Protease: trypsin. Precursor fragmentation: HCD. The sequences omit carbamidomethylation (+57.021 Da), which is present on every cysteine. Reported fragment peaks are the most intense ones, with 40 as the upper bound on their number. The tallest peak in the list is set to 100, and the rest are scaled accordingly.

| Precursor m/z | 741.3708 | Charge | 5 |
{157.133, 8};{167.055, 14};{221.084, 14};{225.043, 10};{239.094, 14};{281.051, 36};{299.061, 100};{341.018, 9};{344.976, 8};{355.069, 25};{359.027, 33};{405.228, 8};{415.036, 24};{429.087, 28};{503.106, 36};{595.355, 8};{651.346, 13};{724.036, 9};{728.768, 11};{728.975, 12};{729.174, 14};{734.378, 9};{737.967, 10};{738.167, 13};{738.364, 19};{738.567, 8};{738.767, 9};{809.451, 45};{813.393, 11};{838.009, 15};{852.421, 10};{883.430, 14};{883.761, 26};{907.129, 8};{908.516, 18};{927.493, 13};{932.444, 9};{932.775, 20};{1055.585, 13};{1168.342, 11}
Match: LVRPEVDVM[Oxidation]CTAFHDNEETFLKKYLYEIAR (prob. 60%)
Observed mass: 3701.818 Da
Annotated peaks:
- y5, 651.346
- y7, 927.493
- y8, 1055.585
- y22+++, 932.444
- b5, 595.355
- b7, 809.451
- b7++, 405.228
- b8, 908.516
- b22+++, 883.430
- parent-NH3^5, 737.967
- parent-NH3^5 iso1, 738.167
- parent-NH3^5 iso2, 738.364
- parent-NH3^5 iso3, 738.567
- b22+++ iso1, 883.761
- y22+++ iso1, 932.775